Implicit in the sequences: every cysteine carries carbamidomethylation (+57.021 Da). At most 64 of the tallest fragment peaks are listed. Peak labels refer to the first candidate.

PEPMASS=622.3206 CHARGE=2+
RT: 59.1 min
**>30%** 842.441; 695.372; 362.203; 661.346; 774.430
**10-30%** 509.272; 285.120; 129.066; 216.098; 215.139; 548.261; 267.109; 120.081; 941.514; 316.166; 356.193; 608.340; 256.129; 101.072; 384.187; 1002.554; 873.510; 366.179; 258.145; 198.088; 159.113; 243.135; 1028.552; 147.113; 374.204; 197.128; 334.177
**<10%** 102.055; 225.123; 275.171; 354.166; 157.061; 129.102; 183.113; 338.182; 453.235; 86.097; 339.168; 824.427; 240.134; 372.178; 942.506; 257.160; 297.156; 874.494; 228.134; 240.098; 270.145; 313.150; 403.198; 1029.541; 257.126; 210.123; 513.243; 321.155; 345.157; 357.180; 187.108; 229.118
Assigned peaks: y1+ +K at 147.113; y2+ +Q at 275.171; y3+ +S at 362.203; y4+ +F at 509.272; y5+ +V at 608.340; y6+ +S at 695.372; y7+ +F at 842.441; y8+ +V at 941.514; y9+ +S at 1028.552; b2+ +AG at 129.066; b3+ +S at 216.098; y1-H2O+ at 129.102; y2-H2O+ at 257.160; y2-NH3+ at 258.145; y7-H2O+ at 824.427; b3-H2O+ at 198.088; b4-H2O+ at 285.120; b5-H2O+ at 384.187; a2+ at 101.072; internal SV-CO at 159.113; internal SV at 187.108; internal SVF-H2O at 316.166; internal SVF at 334.177; imm(F) at 120.081
Call: AGSSVFSVFSQK 0.99
Formula: C56H86N14O18 | Theoretical neutral mass: 1242.6245 Da | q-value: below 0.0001 | Stretches of unproven order: A1-G2

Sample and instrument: Sampled organism(s): Drosophila melanogaster. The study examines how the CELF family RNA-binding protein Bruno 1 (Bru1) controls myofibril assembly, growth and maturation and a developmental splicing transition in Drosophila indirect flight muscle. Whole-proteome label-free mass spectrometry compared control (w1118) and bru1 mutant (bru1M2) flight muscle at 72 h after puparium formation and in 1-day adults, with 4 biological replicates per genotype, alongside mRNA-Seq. Conditions of this sample: material: flight muscle. The peptides result from digestion with trypsin. The mass spectrometer used was Q Exactive HF, with HCD as the fragmentation method.